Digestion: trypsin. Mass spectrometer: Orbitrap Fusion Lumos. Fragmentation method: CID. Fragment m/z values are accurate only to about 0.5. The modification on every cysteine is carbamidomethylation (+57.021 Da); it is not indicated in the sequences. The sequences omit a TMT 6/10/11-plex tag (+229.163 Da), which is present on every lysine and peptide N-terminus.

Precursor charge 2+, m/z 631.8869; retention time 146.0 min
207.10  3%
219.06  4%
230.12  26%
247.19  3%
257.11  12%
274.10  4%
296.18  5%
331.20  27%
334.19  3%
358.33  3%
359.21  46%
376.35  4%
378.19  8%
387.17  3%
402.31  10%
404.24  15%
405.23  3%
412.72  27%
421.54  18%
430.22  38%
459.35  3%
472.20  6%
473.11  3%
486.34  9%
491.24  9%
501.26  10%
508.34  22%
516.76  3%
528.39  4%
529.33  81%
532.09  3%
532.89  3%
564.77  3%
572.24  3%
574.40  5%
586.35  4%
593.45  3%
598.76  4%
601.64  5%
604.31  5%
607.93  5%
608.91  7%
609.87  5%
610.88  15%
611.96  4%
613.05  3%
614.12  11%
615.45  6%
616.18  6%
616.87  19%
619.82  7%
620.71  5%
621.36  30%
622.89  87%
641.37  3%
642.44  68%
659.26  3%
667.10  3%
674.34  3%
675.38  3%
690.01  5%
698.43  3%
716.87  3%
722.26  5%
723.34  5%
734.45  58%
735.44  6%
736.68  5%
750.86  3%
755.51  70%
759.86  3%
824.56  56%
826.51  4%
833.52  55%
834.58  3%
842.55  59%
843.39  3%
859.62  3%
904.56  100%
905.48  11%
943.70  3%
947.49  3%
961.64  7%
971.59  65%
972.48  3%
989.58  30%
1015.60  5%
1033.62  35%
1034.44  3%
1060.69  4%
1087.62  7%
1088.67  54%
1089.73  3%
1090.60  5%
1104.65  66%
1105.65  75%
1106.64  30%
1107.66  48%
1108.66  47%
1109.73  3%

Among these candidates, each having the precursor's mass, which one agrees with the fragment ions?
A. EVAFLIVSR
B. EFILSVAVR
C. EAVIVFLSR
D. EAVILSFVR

Chosen: D (EAVILSFVR). The matched b and y ions number 5 for A, 6 for B, 9 for C and 15 for D.

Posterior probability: 0.99
Explained peaks: {"274.10": "y2+", "508.34": "y4+", "621.36": "y5+", "734.45": "y6+", "833.52": "y7+", "904.56": "y8+", "359.21": "b1+", "430.22": "b2+", "529.33": "b3+", "642.44": "b4+", "755.51": "b5+", "842.55": "b6+", "989.58": "b7+", "1088.67": "b8+", "257.11": "y2-NH3+", "404.24": "y3-NH3+", "491.24": "y4-NH3+", "604.31": "y5-NH3+", "971.59": "b7-H2O+", "331.20": "a1+", "402.31": "a2+", "501.26": "a3+", "961.64": "a7+", "1060.69": "a8+", "622.89": "parent-H2O++", "405.23": "y3-NH3+ isotope", "735.44": "y6+ isotope", "834.58": "y7+ isotope", "843.39": "b6+ isotope", "905.48": "y8+ isotope", "972.48": "b7-H2O+ isotope", "1089.73": "b8+ isotope"}